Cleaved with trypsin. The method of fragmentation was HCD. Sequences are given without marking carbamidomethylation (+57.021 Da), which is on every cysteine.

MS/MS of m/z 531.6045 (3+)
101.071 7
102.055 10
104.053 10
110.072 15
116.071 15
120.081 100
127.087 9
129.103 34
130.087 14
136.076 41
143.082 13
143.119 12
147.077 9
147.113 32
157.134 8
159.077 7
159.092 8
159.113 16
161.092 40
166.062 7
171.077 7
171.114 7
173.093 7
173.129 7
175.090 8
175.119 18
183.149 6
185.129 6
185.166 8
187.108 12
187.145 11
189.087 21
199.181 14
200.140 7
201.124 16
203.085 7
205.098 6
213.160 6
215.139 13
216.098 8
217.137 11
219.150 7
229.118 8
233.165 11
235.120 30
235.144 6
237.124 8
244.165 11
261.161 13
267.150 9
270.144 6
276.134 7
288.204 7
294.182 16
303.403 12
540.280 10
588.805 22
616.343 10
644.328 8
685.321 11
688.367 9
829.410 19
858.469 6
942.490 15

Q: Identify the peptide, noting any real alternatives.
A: TSVEPHIGEVSYFK
P(correct): 0.99

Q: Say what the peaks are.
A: 120.08 F immonium; 136.08 Y immonium; 161.09 a2; 129.10 y1-H2O; 147.11 y1; 235.12 int PH; 588.81 y10(2+); 189.09 b2; 829.41 y7; 159.11 int SV-CO; 294.18 y2; 201.12 int VE-CO; 942.49 y8; 110.07 H immonium; 130.09 y1-NH3; 143.12 int IG-CO; 187.11 int SV; 540.28 y9(2+); 102.06 E immonium; 644.33 y11-H2O(2+); 229.12 int VE; 171.08 b2-H2O; 171.11 int IG; 270.14 b3-H2O

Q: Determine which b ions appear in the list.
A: b2.

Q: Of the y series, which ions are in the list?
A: y1, y2, y7, y8, y9 and y10.

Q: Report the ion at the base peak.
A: Peak m/z 120.081 -> F immonium: the immonium ion of phenylalanine.